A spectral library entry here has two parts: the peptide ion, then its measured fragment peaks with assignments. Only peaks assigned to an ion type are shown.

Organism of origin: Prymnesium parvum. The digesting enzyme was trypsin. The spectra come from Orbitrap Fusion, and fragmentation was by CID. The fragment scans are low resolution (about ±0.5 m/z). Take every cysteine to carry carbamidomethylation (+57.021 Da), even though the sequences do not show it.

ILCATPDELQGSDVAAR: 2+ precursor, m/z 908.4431
387.22 / 6 = b3
416.24 / 4 = y4
541.30 / 14 = b5-H2O
559.27 / 18 = b5
675.46 / 15 = y7
795.45 / 13 = y15^2
803.41 / 5 = y8
899.49 / 35 = parent-H2O^2
916.53 / 5 = y9
985.50 / 4 = a9
1045.57 / 4 = y10
1141.53 / 5 = b10
1257.65 / 100 = y12
1358.64 / 21 = y13
1429.58 / 5 = y14
1499.81 / 5 = b14
Estimated probability: 99%

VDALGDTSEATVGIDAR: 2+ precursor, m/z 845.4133
246.22 / 12 = y2
361.12 / 44 = y3
474.25 / 12 = y4
531.29 / 100 = y5
630.38 / 23 = y6
672.18 / 16 = b7
731.41 / 37 = y7
802.40 / 13 = y8
836.89 / 76 = parent-H2O^2
837.39 / 55 = parent-NH3^2
931.50 / 25 = y9
932.38 / 18 = y9 isotope
959.45 / 15 = b10
1119.60 / 13 = y11
1291.61 / 18 = y13
Estimated probability: 99%

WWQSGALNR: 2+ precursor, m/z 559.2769
289.15 / 20 = y2
345.14 / 23 = a2
356.16 / 16 = b2-NH3
373.15 / 54 = b2
374.24 / 10 = b2 isotope
402.24 / 22 = y3
466.18 / 4 = y8^2
473.29 / 8 = y4
484.22 / 6 = b3-NH3
501.19 / 19 = b3
502.01 / 4 = b3 isotope
530.34 / 21 = y5
550.76 / 58 = parent-H2O^2
588.25 / 8 = b4
617.41 / 53 = y6
618.31 / 11 = y6 isotope
699.28 / 10 = b6-NH3
728.39 / 5 = y7-NH3
745.43 / 100 = y7
746.41 / 30 = y7 isotope
812.38 / 5 = b7-NH3
931.51 / 6 = y8
Estimated probability: 99%

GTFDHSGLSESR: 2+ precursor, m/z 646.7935
262.19 / 26 = y2
288.20 / 5 = b3-H2O
391.18 / 3 = y3
436.68 / 10 = y8^2
478.19 / 11 = y4
494.23 / 5 = y9^2
530.29 / 6 = a5
540.24 / 4 = b5-H2O
558.21 / 12 = b5
567.68 / 12 = y10^2
591.37 / 3 = y5
627.27 / 8 = b6-H2O
628.31 / 17 = b6-NH3
637.80 / 100 = parent-H2O^2
735.45 / 33 = y7
815.43 / 6 = b8
872.50 / 12 = y8
987.50 / 6 = y9
1013.48 / 7 = b10-H2O
1031.46 / 12 = b10
Estimated probability: 99%

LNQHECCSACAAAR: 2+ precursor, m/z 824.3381
246.29 / 24 = y2
388.21 / 35 = y4
493.15 / 100 = b4
548.31 / 30 = y5
622.28 / 77 = b5
764.36 / 28 = b6-H2O
815.79 / 80 = parent-H2O^2
1026.51 / 86 = y9
1155.43 / 74 = y10
1156.37 / 39 = y10 isotope
1292.54 / 58 = y11
1331.39 / 72 = b11
Estimated probability: 99%